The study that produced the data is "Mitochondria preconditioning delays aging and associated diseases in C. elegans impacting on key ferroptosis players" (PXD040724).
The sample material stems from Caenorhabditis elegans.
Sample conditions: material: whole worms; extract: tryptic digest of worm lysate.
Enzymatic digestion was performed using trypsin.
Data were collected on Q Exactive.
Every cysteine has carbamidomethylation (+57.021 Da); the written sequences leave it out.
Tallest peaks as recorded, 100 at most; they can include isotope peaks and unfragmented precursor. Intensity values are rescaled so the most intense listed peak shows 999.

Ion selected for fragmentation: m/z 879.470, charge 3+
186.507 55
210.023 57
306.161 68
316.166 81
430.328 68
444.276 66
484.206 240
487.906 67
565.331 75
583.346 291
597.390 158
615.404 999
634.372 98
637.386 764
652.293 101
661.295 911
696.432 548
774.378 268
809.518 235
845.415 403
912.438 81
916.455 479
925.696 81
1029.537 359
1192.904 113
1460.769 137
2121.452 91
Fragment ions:
306.16: y2 +MR
661.30: y5 +PEE
774.38: y6 +L
845.42: y7 +A
916.46: y8 +A
1029.54: y9 +L
583.35: b6
696.43: b7 +I
809.52: b8 +I
565.33: b6-H2O
316.17: int PAF
484.21: int PDGVD
Candidate sequences:
1. AILGDIIIPDGVDPAFLAALPEEMR 90%
Modifications: none; Elemental formula: C120H194N28O36S; Backbone bonds with an ion: 9 of 24; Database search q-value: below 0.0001; Protein match: HECT-type E3 ubiquitin transferase (eel-1, U4PBY0); Position in protein: 2972-2996; Observed mass: 2635.388 Da